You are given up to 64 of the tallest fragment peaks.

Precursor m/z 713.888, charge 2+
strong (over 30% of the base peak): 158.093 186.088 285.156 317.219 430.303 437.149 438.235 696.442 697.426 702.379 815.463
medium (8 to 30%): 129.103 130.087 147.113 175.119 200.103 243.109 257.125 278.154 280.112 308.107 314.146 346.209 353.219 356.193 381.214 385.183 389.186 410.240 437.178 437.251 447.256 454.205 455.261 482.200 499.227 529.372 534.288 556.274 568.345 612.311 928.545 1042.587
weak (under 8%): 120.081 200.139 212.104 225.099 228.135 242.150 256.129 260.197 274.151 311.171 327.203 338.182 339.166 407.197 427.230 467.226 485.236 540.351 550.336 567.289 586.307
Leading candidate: [+57.0215]-GAAQNIIPASTGAAK - 70%
Ions assigned:
- 129.103: y1-H2O
- 130.087: y1-NH3
- 147.113: y1
- 158.093: a2
- 186.088: b2
- 200.103: internal GAA
- 200.139: y2-H2O
- 256.129: internal PAS
- 257.125: b3
- 314.146: internal AQN
- 346.209: y4
- 356.193: internal QNI
- 385.183: b4
- 427.230: internal AQNI
- 447.256: y5
- 482.200: b5-NH3
- 485.236: internal PASTGA
- 499.227: b5
- 534.288: y6
- 612.311: b6
- 702.379: y8
- 815.463: y9
- 928.545: y10
- 1042.587: y11

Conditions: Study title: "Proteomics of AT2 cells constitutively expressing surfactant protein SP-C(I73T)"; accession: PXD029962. The origin of the sample is Mus musculus. Sample conditions: strain: C57BL/6J; material: isolated lung alveolar type 2 cells; genotype: wild type (WT/CreERT). Enzymatic digestion was performed using trypsin. Run on Q Exactive HF, fragmented with HCD.